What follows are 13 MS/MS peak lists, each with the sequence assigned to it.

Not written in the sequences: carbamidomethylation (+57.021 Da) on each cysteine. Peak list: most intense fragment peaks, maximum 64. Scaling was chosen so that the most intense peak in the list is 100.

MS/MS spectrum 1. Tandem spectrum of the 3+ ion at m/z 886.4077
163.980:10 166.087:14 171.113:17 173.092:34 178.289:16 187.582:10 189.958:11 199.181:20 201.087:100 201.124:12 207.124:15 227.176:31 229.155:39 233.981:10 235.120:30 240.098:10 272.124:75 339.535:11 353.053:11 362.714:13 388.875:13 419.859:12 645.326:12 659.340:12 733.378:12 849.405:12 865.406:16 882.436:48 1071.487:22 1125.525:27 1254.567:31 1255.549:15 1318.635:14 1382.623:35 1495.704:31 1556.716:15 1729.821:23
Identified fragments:
| m/z | ion |
|---|---|
| 166.087 | y1 |
| 171.113 | internal AV |
| 173.092 | a2 |
| 201.087 | b2 |
| 207.124 | internal PH-CO |
| 235.120 | internal PH |
| 272.124 | b3 |
| 865.406 | y16++ |
| 882.436 | y8 |
| 1125.525 | y11 |
| 1254.567 | y12 |
| 1382.623 | y13 |
| 1495.704 | y14 |
| 1729.821 | y16 |
Candidates, best first:
* AEAVEQDNAPHIQEGADGTRTETAF, fairly confident, 90%
Precursor error: +0.4 ppm; Species: Caenorhabditis elegans; Residues the ladder does not order: A1-E2, V4-A9, P10-H11, G15-D17, G18-A24

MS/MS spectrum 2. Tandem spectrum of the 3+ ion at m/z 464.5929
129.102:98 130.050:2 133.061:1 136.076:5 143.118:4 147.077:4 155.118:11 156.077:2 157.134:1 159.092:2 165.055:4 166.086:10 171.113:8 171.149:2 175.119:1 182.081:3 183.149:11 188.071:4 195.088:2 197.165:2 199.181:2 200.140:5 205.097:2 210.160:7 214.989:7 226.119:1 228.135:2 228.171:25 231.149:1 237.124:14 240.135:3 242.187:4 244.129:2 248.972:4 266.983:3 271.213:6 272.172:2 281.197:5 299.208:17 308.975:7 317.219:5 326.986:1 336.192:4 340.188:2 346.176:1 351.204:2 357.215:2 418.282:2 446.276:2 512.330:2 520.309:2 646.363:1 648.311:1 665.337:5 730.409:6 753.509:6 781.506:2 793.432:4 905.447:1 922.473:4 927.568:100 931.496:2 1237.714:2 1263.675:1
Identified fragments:
| m/z | ion |
|---|---|
| 166.086 | y1 |
| 226.119 | b2-H2O |
| 244.129 | b2 |
| 340.188 | b3-NH3 |
| 357.215 | b3 |
| 648.311 | y5-NH3 |
| 665.337 | y5 |
| 793.432 | y6 |
| 905.447 | y7-NH3 |
| 922.473 | y7 |
| 1263.675 | y10 |
Candidates, best first:
* KDLIEKSRQQF, fairly confident, 90%
Precursor error: +0.0 ppm; Species: Caenorhabditis elegans; Residues the ladder does not order: S7-Q10

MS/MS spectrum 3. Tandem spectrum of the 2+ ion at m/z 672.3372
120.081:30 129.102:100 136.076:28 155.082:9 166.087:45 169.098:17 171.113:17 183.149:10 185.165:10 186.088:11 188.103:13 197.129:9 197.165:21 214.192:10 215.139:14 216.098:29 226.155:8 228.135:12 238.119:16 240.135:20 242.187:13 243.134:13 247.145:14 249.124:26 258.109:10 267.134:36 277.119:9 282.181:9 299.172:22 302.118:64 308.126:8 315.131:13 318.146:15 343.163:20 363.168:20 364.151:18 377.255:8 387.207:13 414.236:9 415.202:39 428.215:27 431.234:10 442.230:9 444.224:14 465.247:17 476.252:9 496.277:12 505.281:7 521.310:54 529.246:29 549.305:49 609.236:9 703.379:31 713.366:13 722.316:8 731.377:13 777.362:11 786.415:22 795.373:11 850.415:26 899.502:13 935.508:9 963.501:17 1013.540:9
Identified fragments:
| m/z | ion |
|---|---|
| 120.081 | imm F |
| 136.076 | imm Y |
| 166.087 | y1 |
| 214.192 | a2 |
| 242.187 | b2 |
| 249.124 | y2-H2O |
| 267.134 | y2 |
| 302.118 | internal PGM[Oxidation] |
| 308.126 | internal SGY |
| 318.146 | internal GYP |
| 363.168 | y3-H2O |
| 364.151 | y3-NH3 |
| 415.202 | internal PGM[Oxidation]L |
| 476.252 | y4-H2O |
| 521.310 | a5 |
| 529.246 | internal PGM[Oxidation]LN |
| 549.305 | b5 |
| 703.379 | b7 |
| 731.377 | y7-CH4SO |
| 777.362 | y7-H2O |
| 786.415 | b8-CH4SO |
| 795.373 | y7 |
| 850.415 | b8 |
| 899.502 | b9-CH4SO |
| 935.508 | a9 |
| 963.501 | b9 |
| 1013.540 | b10-CH4SO |
Candidates, best first:
* KISGYPGM[Oxidation]LNTF, confident, 99%
Precursor error: +0.5 ppm; Species: Caenorhabditis elegans; Residues the ladder does not order: K1-I2, S3-Y5, P6-G7

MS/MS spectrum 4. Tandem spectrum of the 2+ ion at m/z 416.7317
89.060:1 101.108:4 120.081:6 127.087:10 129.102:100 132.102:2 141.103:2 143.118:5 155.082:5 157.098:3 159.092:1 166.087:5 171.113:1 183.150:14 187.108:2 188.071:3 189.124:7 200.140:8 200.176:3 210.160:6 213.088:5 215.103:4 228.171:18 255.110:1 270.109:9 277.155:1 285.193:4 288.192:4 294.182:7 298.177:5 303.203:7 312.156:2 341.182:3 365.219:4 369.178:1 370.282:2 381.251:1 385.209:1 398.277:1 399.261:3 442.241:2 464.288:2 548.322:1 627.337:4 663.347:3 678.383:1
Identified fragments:
| m/z | ion |
|---|---|
| 101.108 | imm K |
| 120.081 | imm F |
| 127.087 | a2 |
| 155.082 | b2 |
| 166.087 | y1 |
| 270.109 | b3 |
| 277.155 | y2-NH3 |
| 294.182 | y2 |
| 341.182 | a4 |
| 365.219 | y3 |
| 369.178 | b4 |
| 464.288 | y4 |
| 678.383 | y6 |
Candidates, best first:
* GPDVVAKF, confident, 99%
Precursor error: -0.2 ppm; Species: Caenorhabditis elegans; Residues the ladder does not order: G1-P2

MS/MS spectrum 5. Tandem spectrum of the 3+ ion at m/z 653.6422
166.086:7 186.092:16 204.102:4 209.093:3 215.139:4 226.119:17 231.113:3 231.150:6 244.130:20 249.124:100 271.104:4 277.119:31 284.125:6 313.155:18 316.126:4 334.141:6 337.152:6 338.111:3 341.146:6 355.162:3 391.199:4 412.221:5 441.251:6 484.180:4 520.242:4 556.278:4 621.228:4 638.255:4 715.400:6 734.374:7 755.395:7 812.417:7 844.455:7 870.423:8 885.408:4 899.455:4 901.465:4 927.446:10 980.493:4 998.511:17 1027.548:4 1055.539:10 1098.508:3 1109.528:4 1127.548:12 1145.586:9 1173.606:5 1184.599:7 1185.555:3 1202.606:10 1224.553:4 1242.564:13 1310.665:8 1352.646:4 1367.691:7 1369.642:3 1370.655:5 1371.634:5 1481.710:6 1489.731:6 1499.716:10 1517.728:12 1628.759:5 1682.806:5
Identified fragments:
| m/z | ion |
|---|---|
| 166.086 | y1 |
| 249.124 | a2 |
| 277.119 | b2 |
| 284.125 | internal PGE |
| 313.155 | y2 |
| 316.126 | b3-H2O |
| 334.141 | b3 |
| 341.146 | internal GPGE |
| 391.199 | internal DKF |
| 412.221 | internal PGEK |
| 441.251 | y3 |
| 520.242 | internal EDKF |
| 556.278 | y4 |
| 899.455 | y7 |
| 1027.548 | y8 |
| 1310.665 | y11 |
| 1367.691 | y12 |
| 1628.759 | b16-H2O |
| 1682.806 | y16 |
Candidates, best first:
* FEGSGNGPGEKTLEDKFF, confident, 99%
Precursor error: -0.5 ppm; Species: Caenorhabditis elegans; Residues the ladder does not order: F1-E2, S4-N6, P8-E10, T12-E14

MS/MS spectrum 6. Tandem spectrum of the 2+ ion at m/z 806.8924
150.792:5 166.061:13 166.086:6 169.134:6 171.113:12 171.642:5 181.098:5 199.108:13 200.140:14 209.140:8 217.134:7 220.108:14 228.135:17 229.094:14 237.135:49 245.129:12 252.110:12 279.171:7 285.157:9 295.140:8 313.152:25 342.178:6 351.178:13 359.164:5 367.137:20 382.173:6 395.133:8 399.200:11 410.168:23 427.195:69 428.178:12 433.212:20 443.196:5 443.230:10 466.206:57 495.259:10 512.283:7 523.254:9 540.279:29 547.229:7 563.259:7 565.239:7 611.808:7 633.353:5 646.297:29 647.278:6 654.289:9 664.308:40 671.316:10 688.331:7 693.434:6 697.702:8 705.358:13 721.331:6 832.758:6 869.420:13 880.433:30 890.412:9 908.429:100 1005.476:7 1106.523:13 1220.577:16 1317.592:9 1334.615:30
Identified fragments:
| m/z | ion |
|---|---|
| 166.086 | y1 |
| 171.113 | internal PT-CO |
| 181.098 | internal PT-H2O |
| 199.108 | internal PT |
| 200.140 | internal NI-CO |
| 209.140 | a2 |
| 217.134 | internal PF-CO |
| 228.135 | internal NI |
| 229.094 | internal NN |
| 237.135 | b2 |
| 245.129 | internal PF |
| 252.110 | internal HN |
| 279.171 | y2 |
| 295.140 | internal PTN-H2O |
| 313.152 | internal PTN |
| 342.178 | internal NNI |
| 351.178 | b3 |
| 367.137 | internal HND |
| 427.195 | internal PTNN |
| 428.178 | internal NDPT |
| 443.230 | internal PTPF |
| 466.206 | b4 |
| 540.279 | internal PTPFP |
| 563.259 | b5 |
| 646.297 | b6-H2O |
| 647.278 | b6-NH3 |
| 664.308 | b6 |
| 671.316 | internal PFPTNN |
| 688.331 | y6-NH3 |
| 705.358 | y6 |
| 880.433 | a8 |
| 890.412 | b8-H2O |
| 908.429 | b8 |
| 1005.476 | b9 |
| 1106.523 | b10 |
| 1220.577 | b11 |
| 1317.592 | b12-NH3 |
| 1334.615 | b12 |
Candidates, best first:
* VHNDPTPFPTNNIF, confident, 99%
Precursor error: +1.3 ppm; Species: Caenorhabditis elegans; Residues the ladder does not order: V1-H2, P7-F8

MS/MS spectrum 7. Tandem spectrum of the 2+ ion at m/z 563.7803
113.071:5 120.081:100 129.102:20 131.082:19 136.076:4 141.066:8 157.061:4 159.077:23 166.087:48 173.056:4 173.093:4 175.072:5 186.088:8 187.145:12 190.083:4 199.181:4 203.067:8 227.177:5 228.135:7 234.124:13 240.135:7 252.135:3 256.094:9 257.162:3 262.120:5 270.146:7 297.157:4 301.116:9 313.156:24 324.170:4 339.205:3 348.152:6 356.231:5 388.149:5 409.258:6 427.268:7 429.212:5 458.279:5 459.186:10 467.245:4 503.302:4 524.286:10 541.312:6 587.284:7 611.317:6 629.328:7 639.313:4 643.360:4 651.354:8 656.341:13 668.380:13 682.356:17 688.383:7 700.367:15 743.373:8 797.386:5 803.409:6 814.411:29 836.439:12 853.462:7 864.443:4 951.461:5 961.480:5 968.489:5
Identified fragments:
| m/z | ion |
|---|---|
| 120.081 | imm F |
| 131.082 | a2 |
| 141.066 | b2-H2O |
| 159.077 | b2 |
| 166.087 | y1 |
| 173.056 | internal DG |
| 175.072 | internal SD-CO |
| 186.088 | internal GQ |
| 203.067 | internal SD |
| 228.135 | internal LN |
| 234.124 | internal NF-CO |
| 256.094 | b3-H2O |
| 257.162 | internal QK |
| 262.120 | internal NF |
| 301.116 | internal DGQ |
| 313.156 | y2 |
| 356.231 | internal KLN |
| 388.149 | internal SDGQ |
| 427.268 | internal GQKL |
| 429.212 | internal DGQK |
| 459.186 | b5 |
| 503.302 | internal KLNF |
| 587.284 | b6 |
| 651.354 | y5-NH3 |
| 668.380 | y5 |
| 682.356 | b7-H2O |
| 700.367 | b7 |
| 797.386 | b8-NH3 |
| 814.411 | b8 |
| 836.439 | y7-NH3 |
| 853.462 | y7 |
| 951.461 | y8-NH3 |
| 961.480 | b9 |
| 968.489 | y8 |
Candidates, best first:
* ASDGQKLNFF, confident, 99%
Precursor error: +0.5 ppm; Residues the ladder does not order: A1-S2, G4-Q5

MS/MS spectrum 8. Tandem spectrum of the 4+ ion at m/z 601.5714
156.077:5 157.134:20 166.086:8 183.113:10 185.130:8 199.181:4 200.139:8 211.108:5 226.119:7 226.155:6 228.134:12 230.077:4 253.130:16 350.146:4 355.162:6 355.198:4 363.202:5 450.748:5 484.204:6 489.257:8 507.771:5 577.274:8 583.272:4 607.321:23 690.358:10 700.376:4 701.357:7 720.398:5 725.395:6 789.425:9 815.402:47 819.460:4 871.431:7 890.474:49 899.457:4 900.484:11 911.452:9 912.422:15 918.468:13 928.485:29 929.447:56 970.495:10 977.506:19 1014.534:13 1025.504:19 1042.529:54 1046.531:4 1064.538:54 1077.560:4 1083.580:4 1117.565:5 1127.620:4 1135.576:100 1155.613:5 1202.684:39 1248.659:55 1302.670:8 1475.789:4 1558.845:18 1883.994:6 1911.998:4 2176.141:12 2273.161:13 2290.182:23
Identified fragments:
| m/z | ion |
|---|---|
| 157.134 | internal IA-CO |
| 166.086 | y1 |
| 185.130 | internal IA |
| 200.139 | a2 |
| 211.108 | b2-NH3 |
| 226.155 | internal PK |
| 228.134 | b2 |
| 230.077 | internal DN |
| 355.162 | b4-NH3 |
| 363.202 | b7-NH3++ |
| 489.257 | y8++ |
| 725.395 | b7-NH3 |
| 890.474 | y7 |
| 911.452 | b9-NH3 |
| 928.485 | b9 |
| 977.506 | y8 |
| 1014.534 | a10 |
| 1025.504 | b10-NH3 |
| 1042.529 | b10 |
| 1046.531 | y9-H2O |
| 1064.538 | y9 |
| 1117.565 | y10-H2O |
| 1127.620 | a11 |
| 1135.576 | y10 |
| 1155.613 | b11 |
| 1248.659 | y11 |
| 1475.789 | y13 |
| 2176.141 | y20 |
| 2273.161 | y21-NH3 |
| 2290.182 | y21 |
Candidates, best first:
* INSGRITADNIIASSPKRDEVF, fairly confident, 90%
Precursor error: +0.5 ppm; Species: Caenorhabditis elegans; Residues the ladder does not order: S3-D9, P16-V21

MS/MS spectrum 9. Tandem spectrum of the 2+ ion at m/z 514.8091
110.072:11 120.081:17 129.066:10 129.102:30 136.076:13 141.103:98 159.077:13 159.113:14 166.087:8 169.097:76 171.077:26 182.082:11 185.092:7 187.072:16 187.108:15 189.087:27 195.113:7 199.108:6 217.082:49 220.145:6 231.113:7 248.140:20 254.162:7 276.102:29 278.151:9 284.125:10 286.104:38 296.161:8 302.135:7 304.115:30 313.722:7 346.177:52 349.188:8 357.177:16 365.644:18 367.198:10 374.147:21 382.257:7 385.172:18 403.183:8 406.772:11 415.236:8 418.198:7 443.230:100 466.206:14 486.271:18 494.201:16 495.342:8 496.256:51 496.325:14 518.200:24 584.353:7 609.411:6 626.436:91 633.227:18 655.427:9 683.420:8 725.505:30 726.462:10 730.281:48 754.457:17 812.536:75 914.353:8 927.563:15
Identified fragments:
| m/z | ion |
|---|---|
| 189.087 | a2 |
| 217.082 | b2 |
| 284.125 | internal DSV-H2O |
| 286.104 | b3-H2O |
| 302.135 | internal DSV |
| 304.115 | b3 |
| 313.722 | y5++ |
| 382.257 | internal PRK |
| 385.172 | b4-H2O |
| 403.183 | b4 |
| 406.772 | y7++ |
| 495.342 | y4-H2O |
| 496.325 | y4-NH3 |
| 609.411 | y5-NH3 |
| 626.436 | y5 |
| 725.505 | y6 |
| 812.536 | y7 |
| 927.563 | y8 |
Candidates, best first:
* TDSVLPRKL, confident, 99%
Precursor error: +1.0 ppm; Species: Caenorhabditis elegans; Residues the ladder does not order: L5-L9

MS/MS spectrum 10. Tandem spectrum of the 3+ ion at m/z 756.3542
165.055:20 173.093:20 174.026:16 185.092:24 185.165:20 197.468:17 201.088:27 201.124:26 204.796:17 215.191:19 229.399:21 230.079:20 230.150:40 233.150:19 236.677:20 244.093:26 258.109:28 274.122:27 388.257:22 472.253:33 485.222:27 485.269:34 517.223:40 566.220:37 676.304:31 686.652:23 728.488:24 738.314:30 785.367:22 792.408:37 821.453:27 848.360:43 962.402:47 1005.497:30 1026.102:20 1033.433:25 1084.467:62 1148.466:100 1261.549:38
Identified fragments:
| m/z | ion |
|---|---|
| 230.079 | internal DN |
| 230.150 | internal TK |
| 233.150 | y2 |
| 244.093 | internal NE |
| 472.253 | b4 |
| 517.223 | b10++ |
| 566.220 | b11-NH3++ |
| 676.304 | b6 |
| 738.314 | b14++ |
| 792.408 | y7 |
| 848.360 | b8 |
| 962.402 | b9 |
| 1033.433 | b10 |
| 1084.467 | b11-CH4SO |
| 1148.466 | b11 |
| 1261.549 | b12 |
Candidates, best first:
* VRTDM[Oxidation]GGDNADLDVNESTKTL, fairly confident, 90%
Precursor error: +1.1 ppm; Species: Caenorhabditis elegans; Residues the ladder does not order: V1-D4, M5-G6, G7-D8, D13-V14, N15-K19, T20-L21

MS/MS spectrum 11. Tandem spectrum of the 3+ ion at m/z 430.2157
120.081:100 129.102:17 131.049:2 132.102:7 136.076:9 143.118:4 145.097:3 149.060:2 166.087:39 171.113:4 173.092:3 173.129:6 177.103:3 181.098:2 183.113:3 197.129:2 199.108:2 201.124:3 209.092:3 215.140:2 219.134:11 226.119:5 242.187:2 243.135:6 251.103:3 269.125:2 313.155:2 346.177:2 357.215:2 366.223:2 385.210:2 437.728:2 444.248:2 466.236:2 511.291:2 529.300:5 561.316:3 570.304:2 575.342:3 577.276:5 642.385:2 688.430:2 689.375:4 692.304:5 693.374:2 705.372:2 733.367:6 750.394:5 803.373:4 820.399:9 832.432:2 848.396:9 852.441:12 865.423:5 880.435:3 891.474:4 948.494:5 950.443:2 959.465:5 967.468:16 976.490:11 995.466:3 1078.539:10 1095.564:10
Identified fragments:
| m/z | ion |
|---|---|
| 120.081 | imm F |
| 136.076 | imm Y |
| 166.087 | y1 |
| 226.119 | b2-H2O |
| 313.155 | y2 |
| 577.276 | internal YQER |
| 803.373 | b6-NH3 |
| 820.399 | b6 |
| 865.423 | y7-NH3 |
| 948.494 | a8 |
| 959.465 | b8-NH3 |
| 976.490 | b8 |
Candidates, best first:
* KDYQERVGFF, fairly confident, 90%
Precursor error: +0.4 ppm; Species: Caenorhabditis elegans; Residues the ladder does not order: K1-R6, V7-G8

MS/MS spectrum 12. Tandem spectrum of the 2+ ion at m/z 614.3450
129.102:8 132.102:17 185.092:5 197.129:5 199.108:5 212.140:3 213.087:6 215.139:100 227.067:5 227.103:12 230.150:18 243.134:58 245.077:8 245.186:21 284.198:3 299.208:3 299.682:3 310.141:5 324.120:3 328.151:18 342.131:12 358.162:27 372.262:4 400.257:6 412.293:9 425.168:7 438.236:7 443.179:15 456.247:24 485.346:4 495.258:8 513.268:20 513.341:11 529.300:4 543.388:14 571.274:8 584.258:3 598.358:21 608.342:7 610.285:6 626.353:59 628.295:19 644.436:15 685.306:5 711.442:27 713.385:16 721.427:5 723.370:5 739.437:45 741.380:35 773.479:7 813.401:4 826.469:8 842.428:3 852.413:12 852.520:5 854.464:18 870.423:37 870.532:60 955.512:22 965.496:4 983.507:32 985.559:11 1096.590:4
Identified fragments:
| m/z | ion |
|---|---|
| 132.102 | y1 |
| 185.092 | internal DP-CO |
| 199.108 | internal PE-CO |
| 212.140 | internal TK-H2O |
| 213.087 | internal DP |
| 215.139 | a2 |
| 227.067 | internal ED-H2O |
| 227.103 | internal PE |
| 230.150 | internal TK |
| 243.134 | b2 |
| 245.077 | internal ED |
| 245.186 | y2 |
| 284.198 | internal GII |
| 299.208 | internal KGI |
| 310.141 | internal PET-H2O |
| 324.120 | internal EDP-H2O |
| 328.151 | internal PET |
| 342.131 | internal EDP |
| 358.162 | b3 |
| 400.257 | internal TKGI |
| 412.293 | internal KGII |
| 443.179 | internal DPET |
| 456.247 | internal PETK |
| 513.268 | internal PETKG |
| 543.388 | y5 |
| 584.258 | b5 |
| 626.353 | internal PETKGI |
| 644.436 | y6 |
| 685.306 | b6 |
| 773.479 | y7 |
| 813.401 | b7 |
| 842.428 | a8 |
| 852.413 | b8-H2O |
| 852.520 | y8-H2O |
| 870.423 | b8 |
| 870.532 | y8 |
| 955.512 | a9 |
| 965.496 | b9-H2O |
| 983.507 | b9 |
| 985.559 | y9 |
| 1096.590 | b10 |
Candidates, best first:
* LEDPETKGIIL, confident, 99%
Precursor error: -0.3 ppm; Species: Caenorhabditis elegans; Residues the ladder does not order: L1-E2

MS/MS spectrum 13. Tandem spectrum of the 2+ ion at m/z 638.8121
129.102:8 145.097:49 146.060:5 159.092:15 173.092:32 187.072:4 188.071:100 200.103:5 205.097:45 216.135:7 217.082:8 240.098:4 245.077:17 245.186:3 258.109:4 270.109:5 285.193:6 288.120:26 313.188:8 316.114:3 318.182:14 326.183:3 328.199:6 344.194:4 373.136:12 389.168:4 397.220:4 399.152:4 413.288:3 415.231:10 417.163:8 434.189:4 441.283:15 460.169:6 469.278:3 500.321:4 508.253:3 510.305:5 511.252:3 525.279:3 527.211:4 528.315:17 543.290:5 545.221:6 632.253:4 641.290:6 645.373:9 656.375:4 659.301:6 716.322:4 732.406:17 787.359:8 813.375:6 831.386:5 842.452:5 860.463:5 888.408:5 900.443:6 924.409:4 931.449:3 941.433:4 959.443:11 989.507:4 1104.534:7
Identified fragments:
| m/z | ion |
|---|---|
| 145.097 | a2 |
| 159.092 | imm W |
| 173.092 | b2 |
| 187.072 | internal AD |
| 200.103 | internal AGA |
| 205.097 | y1 |
| 216.135 | internal SK |
| 217.082 | internal DE-CO |
| 240.098 | internal EQ-H2O |
| 245.077 | internal DE |
| 258.109 | internal EQ |
| 270.109 | b3-H2O |
| 288.120 | b3 |
| 313.188 | internal AGAL |
| 316.114 | internal ADE |
| 318.182 | y2 |
| 326.183 | internal QSK-H2O |
| 328.199 | internal KAGA |
| 344.194 | internal QSK |
| 373.136 | internal DEQ |
| 389.168 | a4 |
| 399.152 | b4-H2O |
| 415.231 | internal QSKA |
| 417.163 | b4 |
| 460.169 | internal DEQS |
| 527.211 | b5-H2O |
| 545.221 | b5 |
| 632.253 | b6 |
| 645.373 | y6 |
| 732.406 | y7 |
| 813.375 | b8-H2O |
| 831.386 | b8 |
| 842.452 | y8-H2O |
| 860.463 | y8 |
| 888.408 | b9 |
| 931.449 | a10 |
| 941.433 | b10-H2O |
| 959.443 | b10 |
| 989.507 | y9 |
| 1104.534 | y10 |
Candidates, best first:
* TADEQSKAGALW, confident, 99%
Precursor error: +0.1 ppm; Species: Caenorhabditis elegans; Residues the ladder does not order: T1-A2, K7-A8

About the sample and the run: Source species: Caenorhabditis elegans. Proteolysis was carried out with chymotrypsin.